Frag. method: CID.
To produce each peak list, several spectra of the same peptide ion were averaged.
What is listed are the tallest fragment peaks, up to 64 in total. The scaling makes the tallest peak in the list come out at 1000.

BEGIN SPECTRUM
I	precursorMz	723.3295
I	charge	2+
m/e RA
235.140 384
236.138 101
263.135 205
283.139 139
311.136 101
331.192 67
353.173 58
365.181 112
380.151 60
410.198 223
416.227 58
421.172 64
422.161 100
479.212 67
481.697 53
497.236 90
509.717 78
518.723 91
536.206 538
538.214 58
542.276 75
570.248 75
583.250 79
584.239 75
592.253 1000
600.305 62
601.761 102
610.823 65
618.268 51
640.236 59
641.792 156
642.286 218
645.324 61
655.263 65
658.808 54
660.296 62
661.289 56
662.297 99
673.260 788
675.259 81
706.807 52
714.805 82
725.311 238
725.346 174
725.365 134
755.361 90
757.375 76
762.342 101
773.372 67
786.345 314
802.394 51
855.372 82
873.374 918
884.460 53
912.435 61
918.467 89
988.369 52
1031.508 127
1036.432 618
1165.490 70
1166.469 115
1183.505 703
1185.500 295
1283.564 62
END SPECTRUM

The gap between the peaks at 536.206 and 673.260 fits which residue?
The separation is 137.054, consistent with histidine (H) at residue mass 137.059.

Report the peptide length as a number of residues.
11 residues long.

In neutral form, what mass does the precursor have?
Subtract 1.00728 from the m/z and multiply the result by 2: 1444.644 Da.

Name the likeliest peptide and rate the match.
{"YVFYSIHNC[Carbamidomethyl]DK": 0.99}

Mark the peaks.
* 592.25 = y9++
* 873.37 = y7
* 673.26 = y5
* 1183.51 = y9
* 1036.43 = y8
* 536.21 = y4
* 235.14 = a2
* 786.35 = y6
* 410.20 = b3
* 642.29 = b5-H2O
* 263.14 = b2
* 641.79 = y10++
* 283.14 = int(FY-CO)
* 311.14 = int(FY)
* 422.16 = y3
* 518.72 = y8++
* 755.36 = b6-H2O
* 497.24 = int(VFYS)
* 714.81 = parent-NH3++
* 855.37 = y7-H2O
* 583.25 = y9-H2O++
* 509.72 = y8-H2O++
* 584.24 = b9-NH3++
* 1165.49 = y9-H2O
* 773.37 = b6
* 655.26 = y5-H2O
* 660.30 = b5